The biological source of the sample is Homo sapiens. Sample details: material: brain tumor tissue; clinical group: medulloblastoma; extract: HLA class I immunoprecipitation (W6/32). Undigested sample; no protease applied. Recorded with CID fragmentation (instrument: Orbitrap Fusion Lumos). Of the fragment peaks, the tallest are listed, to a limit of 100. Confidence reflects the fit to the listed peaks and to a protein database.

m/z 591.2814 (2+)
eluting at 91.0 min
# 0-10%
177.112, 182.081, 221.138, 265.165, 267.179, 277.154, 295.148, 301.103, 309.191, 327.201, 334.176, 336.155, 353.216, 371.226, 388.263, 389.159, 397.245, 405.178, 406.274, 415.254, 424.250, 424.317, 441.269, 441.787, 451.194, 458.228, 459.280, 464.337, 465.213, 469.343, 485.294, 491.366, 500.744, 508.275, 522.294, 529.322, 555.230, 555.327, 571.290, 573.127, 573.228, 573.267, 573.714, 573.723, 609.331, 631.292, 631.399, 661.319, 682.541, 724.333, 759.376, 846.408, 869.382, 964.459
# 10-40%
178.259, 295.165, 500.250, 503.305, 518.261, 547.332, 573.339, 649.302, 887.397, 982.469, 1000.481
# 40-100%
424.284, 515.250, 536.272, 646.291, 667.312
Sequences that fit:
* SFTSIMGYLY - secure
Chemical formula: C56H80N10O16S | Cleavages seen: 7 of 9 | Neutral mass: 1180.548 Da | Order not fixed by the main ion series: S1-T3
Ion assignments:
646.291: y5
515.250: y4
667.312: b6
536.272: b5
518.261: b5-H2O
1000.481: b9
887.397: b8
295.165: y2
649.302: b6-H2O
982.469: b9-H2O
182.081: y1
334.176: int GYL
869.382: b8-H2O
759.376: y6
846.408: y7
724.333: b7
458.228: y3
508.275: a5
465.213: int IMGY
405.178: b4-H2O
277.154: y2-H2O
336.155: b3